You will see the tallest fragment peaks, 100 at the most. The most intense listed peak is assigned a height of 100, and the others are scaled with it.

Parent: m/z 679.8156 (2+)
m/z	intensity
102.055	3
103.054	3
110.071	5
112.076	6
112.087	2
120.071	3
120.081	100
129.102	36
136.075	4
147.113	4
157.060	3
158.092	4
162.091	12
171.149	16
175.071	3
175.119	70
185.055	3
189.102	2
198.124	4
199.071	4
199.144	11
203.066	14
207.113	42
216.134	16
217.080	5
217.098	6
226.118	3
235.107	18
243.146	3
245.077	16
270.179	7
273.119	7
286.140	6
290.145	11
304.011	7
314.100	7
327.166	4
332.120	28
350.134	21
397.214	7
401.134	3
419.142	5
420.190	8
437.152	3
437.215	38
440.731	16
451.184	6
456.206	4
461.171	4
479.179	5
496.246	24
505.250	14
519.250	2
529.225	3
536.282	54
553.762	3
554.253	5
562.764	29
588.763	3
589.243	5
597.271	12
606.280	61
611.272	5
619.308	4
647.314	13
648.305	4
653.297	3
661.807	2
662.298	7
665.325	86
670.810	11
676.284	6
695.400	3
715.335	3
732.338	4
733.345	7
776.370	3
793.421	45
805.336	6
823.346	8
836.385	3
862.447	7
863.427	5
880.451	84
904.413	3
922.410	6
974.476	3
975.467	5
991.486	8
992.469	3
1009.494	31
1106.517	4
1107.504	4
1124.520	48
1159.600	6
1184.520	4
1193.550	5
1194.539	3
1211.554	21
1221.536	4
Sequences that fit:
#1 FSDESKEVFDR	secure
Modified residues: none
Organism: Helicobacter cinaedi
Observed mass: 1357.617 Da
Labelled peaks: 102.06 [imm(E)]; 112.09 [imm(R-17)]; 120.08 [imm(F)]; 158.09 [y1-17]; 175.07 [int SD-28]; 175.12 [y1]; 185.06 [int SD-18]; 198.12 [int SK-18]; 199.07 [int ES-18]; 203.07 [int SD]; 207.11 [a2]; 216.13 [int SK]; 217.08 [int ES]; 217.10 [b2-18]; 235.11 [b2]; 245.08 [int DE]; 273.12 [y2-17]; 290.15 [y2]; 332.12 [b3-18]; 350.13 [b3]; 397.21 [y6^2]; 419.14 [int SDES]; 420.19 [y3-17]; 437.22 [y3]; 440.73 [y7^2]; 451.18 [a4]; 461.17 [b4-18]; 479.18 [b4]; 496.25 [y8-18^2]; 505.25 [y8^2]; 519.25 [y4-17]; 536.28 [y4]; 553.76 [y9-18^2]; 554.25 [y9-17^2]; 562.76 [y9^2]; 597.27 [y10-18^2]; 606.28 [y10^2]; 647.31 [y5-18]; 665.33 [y5]; 670.81 [p-18^2]; 793.42 [y6]; 805.34 [b7-18]; 823.35 [b7]; 862.45 [y7-18]; 863.43 [y7-17]; 880.45 [y7]; 922.41 [b8]; 991.49 [y8-18]; 992.47 [y8-17]; 1009.49 [y8]; 1106.52 [y9-18]; 1107.50 [y9-17]; 1124.52 [y9]; 1184.52 [b10]; 1193.55 [y10-18]; 1211.55 [y10]

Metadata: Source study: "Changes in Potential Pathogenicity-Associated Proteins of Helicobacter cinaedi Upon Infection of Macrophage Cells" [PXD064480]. Sample organism: Helicobacter cinaedi CCUG 18818 = ATCC BAA-847. Sample conditions: strain: ATCC BAA-847. The proteins had been digested by trypsin. The peptides were measured on Q Exactive HF.